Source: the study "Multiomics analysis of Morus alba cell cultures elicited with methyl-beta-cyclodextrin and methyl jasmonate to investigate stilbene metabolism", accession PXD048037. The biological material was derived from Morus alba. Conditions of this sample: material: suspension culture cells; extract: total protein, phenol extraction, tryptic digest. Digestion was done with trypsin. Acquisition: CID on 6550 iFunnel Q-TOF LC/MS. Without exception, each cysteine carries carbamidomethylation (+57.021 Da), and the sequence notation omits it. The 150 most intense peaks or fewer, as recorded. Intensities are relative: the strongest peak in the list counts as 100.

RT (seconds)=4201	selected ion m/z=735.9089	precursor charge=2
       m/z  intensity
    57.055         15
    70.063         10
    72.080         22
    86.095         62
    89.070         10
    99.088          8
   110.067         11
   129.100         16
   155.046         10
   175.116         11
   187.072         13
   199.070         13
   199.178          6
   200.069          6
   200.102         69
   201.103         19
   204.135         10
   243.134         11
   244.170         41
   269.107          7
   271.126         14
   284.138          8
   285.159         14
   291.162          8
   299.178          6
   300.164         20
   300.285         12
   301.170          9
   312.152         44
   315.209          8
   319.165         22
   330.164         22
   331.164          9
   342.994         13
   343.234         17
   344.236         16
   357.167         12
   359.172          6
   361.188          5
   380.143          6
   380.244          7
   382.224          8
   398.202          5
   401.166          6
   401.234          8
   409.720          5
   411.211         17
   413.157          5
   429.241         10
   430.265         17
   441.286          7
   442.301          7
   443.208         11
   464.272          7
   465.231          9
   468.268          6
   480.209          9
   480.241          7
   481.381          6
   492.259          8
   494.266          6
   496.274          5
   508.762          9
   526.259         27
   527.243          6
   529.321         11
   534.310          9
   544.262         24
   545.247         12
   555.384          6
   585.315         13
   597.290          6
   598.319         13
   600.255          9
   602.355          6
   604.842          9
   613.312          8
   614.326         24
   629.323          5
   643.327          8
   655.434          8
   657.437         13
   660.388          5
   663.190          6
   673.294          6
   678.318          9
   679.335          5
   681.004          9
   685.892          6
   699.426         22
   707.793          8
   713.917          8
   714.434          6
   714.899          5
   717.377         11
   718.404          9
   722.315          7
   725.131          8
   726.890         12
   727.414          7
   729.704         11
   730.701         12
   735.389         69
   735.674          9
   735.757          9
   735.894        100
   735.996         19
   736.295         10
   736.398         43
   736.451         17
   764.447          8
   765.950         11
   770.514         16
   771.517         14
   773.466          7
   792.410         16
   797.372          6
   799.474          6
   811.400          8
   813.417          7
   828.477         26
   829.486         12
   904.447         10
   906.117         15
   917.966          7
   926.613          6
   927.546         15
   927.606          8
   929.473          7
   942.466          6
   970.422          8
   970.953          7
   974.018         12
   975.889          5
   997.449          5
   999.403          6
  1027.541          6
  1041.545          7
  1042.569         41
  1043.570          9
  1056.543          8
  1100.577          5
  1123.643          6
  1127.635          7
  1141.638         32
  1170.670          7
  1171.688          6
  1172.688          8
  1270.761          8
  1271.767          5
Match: ESIVDVEGIVSVPK (99%)
Mods: none
Mass error: +3.8 ppm
Intensity explained: 28%
Cleavages seen: 9 of 13
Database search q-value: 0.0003
Assignments: 70.063 [immonium P], 72.080 [immonium V], 86.095 [immonium L/I], 199.070 [b2-H2O], 244.170 [y2], 312.152 [b3-H2O], 330.164 [b3], 331.164 [b3 M+1], 343.234 [y3], 401.166 [int. DVEG], 429.241 [b4], 430.265 [y4], 464.272 [y9(2+)], 526.259 [b5-H2O], 544.262 [b5], 643.327 [b6], 699.426 [y7], 726.890 [precursor-H2O(2+)], 828.477 [y8], 829.486 [y8 M+1], 927.546 [y9], 942.466 [b9], 1041.545 [b10], 1042.569 [y10], 1043.570 [y10 M+1], 1123.643 [y11-H2O], 1141.638 [y11]